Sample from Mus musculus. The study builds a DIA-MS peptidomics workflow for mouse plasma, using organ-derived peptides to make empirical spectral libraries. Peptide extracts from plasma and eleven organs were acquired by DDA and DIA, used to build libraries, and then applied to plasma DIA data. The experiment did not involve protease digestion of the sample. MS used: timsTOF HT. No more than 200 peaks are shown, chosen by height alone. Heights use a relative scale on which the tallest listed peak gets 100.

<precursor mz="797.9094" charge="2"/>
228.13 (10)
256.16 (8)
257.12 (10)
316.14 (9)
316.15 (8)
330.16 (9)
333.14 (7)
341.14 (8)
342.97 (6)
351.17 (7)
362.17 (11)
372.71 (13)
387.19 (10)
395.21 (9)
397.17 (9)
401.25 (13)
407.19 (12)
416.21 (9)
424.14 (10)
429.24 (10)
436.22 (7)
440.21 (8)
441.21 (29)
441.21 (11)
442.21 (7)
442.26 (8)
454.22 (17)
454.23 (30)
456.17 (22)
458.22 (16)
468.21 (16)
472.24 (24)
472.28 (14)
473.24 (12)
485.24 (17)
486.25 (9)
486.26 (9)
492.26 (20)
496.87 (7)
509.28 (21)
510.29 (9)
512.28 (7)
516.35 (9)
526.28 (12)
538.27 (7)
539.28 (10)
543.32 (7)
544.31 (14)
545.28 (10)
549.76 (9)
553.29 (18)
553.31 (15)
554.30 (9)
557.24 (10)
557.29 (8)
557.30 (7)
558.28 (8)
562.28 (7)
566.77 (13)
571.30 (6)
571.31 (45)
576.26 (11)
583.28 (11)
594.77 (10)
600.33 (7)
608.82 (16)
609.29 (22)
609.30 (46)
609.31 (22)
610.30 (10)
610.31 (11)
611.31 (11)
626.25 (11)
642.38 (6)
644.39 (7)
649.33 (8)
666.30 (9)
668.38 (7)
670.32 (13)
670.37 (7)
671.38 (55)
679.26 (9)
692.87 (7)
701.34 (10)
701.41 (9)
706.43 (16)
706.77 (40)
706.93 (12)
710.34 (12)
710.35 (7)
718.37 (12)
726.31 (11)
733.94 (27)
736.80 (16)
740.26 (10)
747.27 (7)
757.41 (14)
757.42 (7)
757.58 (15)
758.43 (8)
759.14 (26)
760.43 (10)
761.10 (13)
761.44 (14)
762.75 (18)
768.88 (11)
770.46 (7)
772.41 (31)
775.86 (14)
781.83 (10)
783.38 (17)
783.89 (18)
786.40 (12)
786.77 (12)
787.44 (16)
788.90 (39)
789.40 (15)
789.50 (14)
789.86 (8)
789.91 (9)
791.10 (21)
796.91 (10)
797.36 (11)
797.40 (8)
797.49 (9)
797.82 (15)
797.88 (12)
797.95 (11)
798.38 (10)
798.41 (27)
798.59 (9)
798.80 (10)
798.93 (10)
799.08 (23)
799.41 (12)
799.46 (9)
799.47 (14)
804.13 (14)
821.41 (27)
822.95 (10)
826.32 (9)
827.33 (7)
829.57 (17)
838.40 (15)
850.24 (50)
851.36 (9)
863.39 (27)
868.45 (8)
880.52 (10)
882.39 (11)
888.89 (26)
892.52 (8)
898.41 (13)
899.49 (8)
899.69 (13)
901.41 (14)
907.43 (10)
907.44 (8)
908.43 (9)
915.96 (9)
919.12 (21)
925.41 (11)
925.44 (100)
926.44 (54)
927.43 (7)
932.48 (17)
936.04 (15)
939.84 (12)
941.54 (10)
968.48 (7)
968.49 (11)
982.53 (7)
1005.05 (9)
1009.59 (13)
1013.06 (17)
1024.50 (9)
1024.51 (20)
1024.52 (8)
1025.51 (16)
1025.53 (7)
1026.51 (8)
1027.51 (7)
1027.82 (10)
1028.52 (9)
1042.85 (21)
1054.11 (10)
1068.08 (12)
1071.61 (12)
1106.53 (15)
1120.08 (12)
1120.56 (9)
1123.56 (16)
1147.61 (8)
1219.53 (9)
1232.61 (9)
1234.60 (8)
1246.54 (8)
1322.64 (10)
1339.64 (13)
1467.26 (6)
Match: AAISEVVSQTPAPSTH [confident]
Formula: C68H111N19O25
Theoretical neutral mass: 1593.7999 Da
Mass error: +2.8 ppm
Share of listed intensity explained: 27%
Cleavages seen: 9 of 15
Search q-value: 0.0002
Protein match: Calpastatin (Cast, P51125)
Order taken from the database: A1-I3, S4-E5, P11-A12, P13-S14, T15-H16
Ions assigned: 257.12 [y2], 441.21 [y4], 609.30 [y6], 710.34 [y7], 838.40 [y8], 925.44 [y9], 1024.51 [y10], 1123.56 [y11], 562.28 [y11++], 1339.64 [y13], 670.32 [y13++], 256.16 [b3], 472.24 [b5], 571.31 [b6], 670.37 [b7], 757.41 [b8], 907.43 [y9-H2O], 454.22 [y9-H2O++], 1106.53 [y11-NH3], 1234.60 [y12-H2O], 1322.64 [y13-NH3], 454.23 [b5-H2O], 553.29 [b6-H2O], 868.45 [b9-NH3], 968.49 [b10-H2O], 642.38 [a7], 788.90 [parent-H2O++], 316.15 [internal SEV], 330.16 [internal ISE], 416.21 [internal VSQT], 442.21 [y4 isotope], 473.24 [b5 isotope], 610.31 [y6 isotope], 789.40 [parent-H2O++ isotope], 789.91 [parent-H2O++ 2nd isotope], 908.43 [y9-H2O isotope], 926.44 [y9 isotope], 1025.51 [y10 isotope], 1026.51 [y10 2nd isotope], 1027.51 [y10 3rd isotope]